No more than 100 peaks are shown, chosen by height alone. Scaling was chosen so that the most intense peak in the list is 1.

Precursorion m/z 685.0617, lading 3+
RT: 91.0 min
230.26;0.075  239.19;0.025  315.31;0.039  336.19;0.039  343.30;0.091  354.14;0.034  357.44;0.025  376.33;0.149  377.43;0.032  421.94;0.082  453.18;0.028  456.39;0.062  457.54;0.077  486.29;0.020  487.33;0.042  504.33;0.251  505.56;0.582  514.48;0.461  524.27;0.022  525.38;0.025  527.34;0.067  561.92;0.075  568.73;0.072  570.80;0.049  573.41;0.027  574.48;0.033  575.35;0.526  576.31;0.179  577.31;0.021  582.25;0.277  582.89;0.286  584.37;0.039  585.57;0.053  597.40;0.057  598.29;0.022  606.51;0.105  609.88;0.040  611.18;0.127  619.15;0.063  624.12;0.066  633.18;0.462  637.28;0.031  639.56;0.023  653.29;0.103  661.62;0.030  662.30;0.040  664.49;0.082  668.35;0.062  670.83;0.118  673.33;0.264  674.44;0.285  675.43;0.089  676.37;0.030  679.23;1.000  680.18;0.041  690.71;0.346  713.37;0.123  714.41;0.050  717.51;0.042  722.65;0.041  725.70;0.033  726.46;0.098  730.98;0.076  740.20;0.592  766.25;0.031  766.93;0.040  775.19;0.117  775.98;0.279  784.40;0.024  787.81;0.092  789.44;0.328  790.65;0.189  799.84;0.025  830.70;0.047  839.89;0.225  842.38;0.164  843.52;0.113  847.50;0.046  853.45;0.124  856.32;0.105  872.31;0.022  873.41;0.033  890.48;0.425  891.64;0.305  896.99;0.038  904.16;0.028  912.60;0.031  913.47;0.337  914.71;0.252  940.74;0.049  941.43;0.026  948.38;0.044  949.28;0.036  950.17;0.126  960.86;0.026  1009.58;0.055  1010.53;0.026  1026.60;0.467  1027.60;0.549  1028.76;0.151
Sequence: [TMT6plex]-ILAGEEAIHTDVAQK[TMT6plex]
Match confidence: high
Modified residues: a TMT 6/10/11-plex tag on the N-terminus and a TMT 6/10/11-plex tag on K15
Elemental formula: C85[13C]8H155N21[15N]2O28
Error: +0.6 ppm
Explained intensity: 65%
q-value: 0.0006
Fragment annotation:
a1 315.31
b1 or y7³⁺ 343.30
y1 376.33
y1 13C 377.43
b2 456.39
y2-H2O 486.29
y2-NH3 487.33
y2 504.33
y7²⁺ 514.48
b3 527.34
y8²⁺ 570.80
y3 575.35
y3 13C 576.31
b9²⁺ 582.25
b4 584.37
y9²⁺ 606.51
b10²⁺ 633.18
y10²⁺ 670.83
y4 674.44
y4 13C 675.43
precursor-H2O³⁺ 679.23
b11²⁺ 690.71
b5 713.37
b5 13C 714.41
y11-H2O²⁺ 726.46
b12²⁺ 740.20
y5 789.44
b14²⁺ 839.89
b6 842.38
b6 13C 843.52
y14²⁺ 856.32
y6 890.48
y6 13C 891.64
b7 913.47
b8 1026.60
y7 1027.60
y7 13C 1028.76

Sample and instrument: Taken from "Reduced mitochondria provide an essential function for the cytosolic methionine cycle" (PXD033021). Organism: Paratrimastix pyriformis. Conditions of this sample: material: cells; tmt channels: differential centrifugation subcellular fractions (LOPIT). Protein cleavage by trypsin. Acquisition: CID on Orbitrap Fusion. Fragment masses are of low resolution, good to about 0.5 m/z.